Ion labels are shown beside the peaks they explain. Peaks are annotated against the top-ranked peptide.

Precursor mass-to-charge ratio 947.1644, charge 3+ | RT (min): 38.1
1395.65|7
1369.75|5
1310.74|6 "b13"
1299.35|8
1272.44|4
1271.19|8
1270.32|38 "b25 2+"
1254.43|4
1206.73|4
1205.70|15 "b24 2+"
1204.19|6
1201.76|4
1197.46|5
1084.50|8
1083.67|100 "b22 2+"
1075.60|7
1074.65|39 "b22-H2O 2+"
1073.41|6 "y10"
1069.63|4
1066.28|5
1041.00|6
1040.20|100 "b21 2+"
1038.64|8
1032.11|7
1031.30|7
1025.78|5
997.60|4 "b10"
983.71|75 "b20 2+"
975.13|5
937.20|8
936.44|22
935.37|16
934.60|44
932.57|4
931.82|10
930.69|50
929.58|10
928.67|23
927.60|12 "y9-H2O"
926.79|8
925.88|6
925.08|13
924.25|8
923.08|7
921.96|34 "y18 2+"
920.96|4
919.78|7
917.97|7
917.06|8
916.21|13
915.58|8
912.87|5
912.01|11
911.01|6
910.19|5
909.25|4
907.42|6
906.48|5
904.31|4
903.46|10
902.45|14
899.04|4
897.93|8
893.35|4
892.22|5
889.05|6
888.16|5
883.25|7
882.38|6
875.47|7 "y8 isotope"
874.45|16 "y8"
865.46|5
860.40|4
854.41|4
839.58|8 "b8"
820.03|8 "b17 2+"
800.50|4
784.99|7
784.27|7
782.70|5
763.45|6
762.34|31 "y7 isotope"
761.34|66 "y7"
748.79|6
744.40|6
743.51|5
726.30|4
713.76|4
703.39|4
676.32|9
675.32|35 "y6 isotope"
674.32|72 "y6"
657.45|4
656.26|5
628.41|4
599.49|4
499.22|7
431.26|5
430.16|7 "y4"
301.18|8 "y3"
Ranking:
- (cam)-ALSSRPAVSAEAIDAAAQQALSPFEGPK: moderate
Observed mass: 2838.471 Da

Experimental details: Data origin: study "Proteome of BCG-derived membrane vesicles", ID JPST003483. The biological source of the sample is Mycobacterium tuberculosis variant bovis BCG. Conditions of this sample: strain: BCG; material: membrane vesicles; extract: SDS-PAGE in-gel tryptic digest. Digestion was done with trypsin. Spectra were acquired on LTQ Orbitrap Velos Pro. Fragment masses are of low resolution, good to about 0.5 m/z.